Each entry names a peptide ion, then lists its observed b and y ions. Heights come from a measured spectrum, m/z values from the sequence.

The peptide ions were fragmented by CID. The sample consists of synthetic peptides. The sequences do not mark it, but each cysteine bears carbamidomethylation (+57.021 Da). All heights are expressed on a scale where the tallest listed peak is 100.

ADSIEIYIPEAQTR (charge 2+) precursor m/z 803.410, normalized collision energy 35
[701.36,100] <y6>
[977.51,39] <y8>
[905.46,38] <b8>
[814.44,25] <y7>
[792.38,11] <b7>
[1090.59,11] <y9>
[629.31,9] <b6>
[1219.63,6] <y10>
[516.23,3] <b5>
[475.26,3] <y4>
[604.30,1] <y5>
[404.23,1] <y3>
[1202.59,1] <b11>
[387.19,1] <b4>
[1131.56,1] <b10>
[1330.65,1] <b12>
[1002.51,1] <b9>
[710.38,1] <y12(2+)>
[666.86,1] <y11(2+)>
[1431.70,1] <b13>
[276.17,1] <y2>
[610.32,1] <y10(2+)>
[274.10,1] <b3>
[1332.72,1] <y11>
[407.72,1] <y7(2+)>
[489.26,1] <y8(2+)>

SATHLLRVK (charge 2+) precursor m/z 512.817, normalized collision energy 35
[433.78,100] <y7(2+)>
[383.26,87] <y6(2+)>
[628.45,65] <y5>
[439.76,38] <b8(2+)>
[390.23,33] <b7(2+)>
[878.52,31] <b8>
[402.28,30] <y3>
[765.51,30] <y6>
[779.45,29] <b7>
[397.18,27] <b4>
[469.30,15] <y8(2+)>
[515.37,14] <y4>
[623.35,13] <b6>
[866.56,10] <y7>
[246.18,9] <y2>
[312.18,4] <b6(2+)>
[260.12,4] <b3>
[159.08,3] <b2>
[258.19,3] <y4(2+)>
[199.10,2] <b4(2+)>
[147.11,2] <y1>
[937.59,1] <y8>

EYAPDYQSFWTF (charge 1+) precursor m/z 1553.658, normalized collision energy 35
[1190.52,100] <y9>
[1287.53,98] <b10>
[1388.58,66] <b11>
[1261.55,61] <y10>
[1101.45,60] <b9>
[867.35,29] <b7>
[954.38,13] <b8>
[978.44,10] <y7>
[815.37,10] <y6>
[1424.62,5] <y11>
[739.29,3] <b6>
[687.31,2] <y5>
[600.28,1] <y4>
[576.23,1] <b5>
[461.20,1] <b4>

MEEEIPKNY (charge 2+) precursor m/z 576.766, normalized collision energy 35
[521.27,100] <y4>
[632.26,43] <b5>
[892.44,23] <y7>
[519.18,17] <b4>
[261.09,15] <b2>
[261.14,15] <y4(2+)>
[634.36,13] <y5>
[763.40,9] <y6>
[390.13,8] <b3>
[971.45,6] <b8>
[486.23,5] <b8(2+)>
[296.12,3] <y2>
[857.41,3] <b7>
[424.22,3] <y3>
[1021.48,3] <y8>
[729.31,2] <b6>
[429.21,2] <b7(2+)>
[182.08,2] <y1>
[511.25,2] <y8(2+)>
[446.72,1] <y7(2+)>
[317.68,1] <y5(2+)>
[382.20,1] <y6(2+)>

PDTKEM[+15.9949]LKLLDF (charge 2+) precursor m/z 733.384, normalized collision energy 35
[650.84,100] <b11(2+)>
[627.34,64] <y10(2+)>
[593.33,32] <b10(2+)>
[536.79,11] <b9(2+)>
[959.49,11] <b8>
[831.39,10] <b7>
[1024.54,9] <y8>
[895.50,8] <y7>
[635.38,7] <y5>
[1072.57,7] <b9>
[281.11,4] <y2>
[507.28,4] <y4>
[571.27,4] <b5>
[1185.65,3] <b10>
[480.25,3] <b8(2+)>
[748.46,3] <y6>
[314.13,3] <b3>
[442.23,3] <b4>
[684.86,3] <y11(2+)>
[718.31,3] <b6>
[1152.63,2] <y9>
[1253.68,2] <y10>
[394.20,2] <y3>
[576.82,2] <y9(2+)>
[512.77,2] <y8(2+)>
[213.09,1] <b2>
[448.25,1] <y7(2+)>
[1300.68,1] <b11>
[1368.71,1] <y11>
[416.20,1] <b7(2+)>

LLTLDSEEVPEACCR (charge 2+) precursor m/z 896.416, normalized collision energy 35
[792.31,100] <y6>
[1000.52,29] <b9>
[1020.42,8] <y8>
[495.18,7] <y3>
[566.22,7] <y4>
[1236.50,5] <y10>
[891.38,4] <y7>
[1149.47,4] <y9>
[783.33,4] <y13(2+)>
[1351.53,3] <y11>
[1297.65,3] <b12>
[556.33,2] <b5>
[643.37,2] <b6>
[772.41,2] <b7>
[695.26,2] <y5>
[1226.62,1] <b11>
[839.87,1] <y14(2+)>
[1617.71,1] <b14>
[335.15,1] <y2>
[441.31,1] <b4>
[732.81,1] <y12(2+)>
[901.45,1] <b8>
[1457.68,1] <b13>
[1097.57,1] <b10>
[1565.66,1] <y13>
[328.22,1] <b3>
[575.24,1] <y9(2+)>
[676.27,1] <y11(2+)>
[1464.61,1] <y12>

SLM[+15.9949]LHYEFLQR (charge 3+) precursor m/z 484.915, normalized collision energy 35
[626.81,100] <y9(2+)>
[553.29,20] <y8(2+)>
[563.33,9] <y4>
[201.12,8] <b2>
[496.75,7] <y7(2+)>
[416.26,6] <y3>
[445.71,4] <b7(2+)>
[683.35,4] <y10(2+)>
[428.22,4] <y6(2+)>
[303.18,4] <y2>
[855.44,3] <y6>
[348.16,2] <b3>
[519.24,2] <b8(2+)>
[598.30,2] <b5>
[692.37,2] <y5>
[890.41,2] <b7>
[282.17,2] <y4(2+)>
[575.78,2] <b9(2+)>
[175.12,1] <y1>
[461.24,1] <b4>
[381.19,1] <b6(2+)>
[1037.48,1] <b8>
[208.63,1] <y3(2+)>
[299.65,1] <b5(2+)>
[992.49,1] <y7>
[761.37,1] <b6>
[346.69,1] <y5(2+)>
[152.09,1] <y2(2+)>
[1150.56,1] <b9>